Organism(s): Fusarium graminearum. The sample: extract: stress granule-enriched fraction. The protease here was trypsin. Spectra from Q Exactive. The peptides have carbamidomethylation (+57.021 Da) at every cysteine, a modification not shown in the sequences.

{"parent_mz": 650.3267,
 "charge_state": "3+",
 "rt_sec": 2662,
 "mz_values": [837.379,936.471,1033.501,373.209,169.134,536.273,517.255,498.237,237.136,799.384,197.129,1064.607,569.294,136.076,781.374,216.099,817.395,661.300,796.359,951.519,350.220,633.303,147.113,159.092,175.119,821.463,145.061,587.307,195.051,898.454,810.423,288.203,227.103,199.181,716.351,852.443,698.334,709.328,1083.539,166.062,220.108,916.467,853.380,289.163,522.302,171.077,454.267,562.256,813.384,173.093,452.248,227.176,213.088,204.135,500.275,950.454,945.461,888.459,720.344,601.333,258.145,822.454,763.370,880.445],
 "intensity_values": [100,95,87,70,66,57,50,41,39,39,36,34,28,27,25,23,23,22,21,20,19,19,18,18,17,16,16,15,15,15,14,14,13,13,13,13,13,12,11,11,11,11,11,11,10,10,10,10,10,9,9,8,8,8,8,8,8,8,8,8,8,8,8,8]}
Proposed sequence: ETKLDETVPVWDYPEK 0.90
Protein: CRAL-TRIO domain-containing protein (FUG_LOCUS296808, A0A2H3H1N8) | Residues: 83-98 | Order not shown by the fragments: E1-D5, P9-V10, W11-D12, P14-E15
Annotation: 837.379 is y6, 1033.501 is y8, 373.209 is y3, 169.134 is int(VP-CO), 536.273 is y4, 517.255 is y8²⁺, 498.237 is int(PVWD), 799.384 is b7-H2O, 197.129 is int(VP), 569.294 is b5-H2O, 136.076 is Y immonium, 817.395 is b7, 661.300 is int(PVWDY), 147.113 is y1, 159.092 is W immonium, 587.307 is b5, 898.454 is b8-H2O, 227.103 is int(PE), 716.351 is b6, 698.334 is b6-H2O, 916.467 is b8, 454.267 is b4-H2O, 213.088 is b2-H2O, 258.145 is y2-H2O
Likely interfering peptide: VHLVATDIFTGK/2 at m/z 650.87, with 204.135 is y2, 237.136 is b2, 350.220 is b3, 452.248 is y4, 852.443 is y8, 951.519 is y9, 1064.607 is y10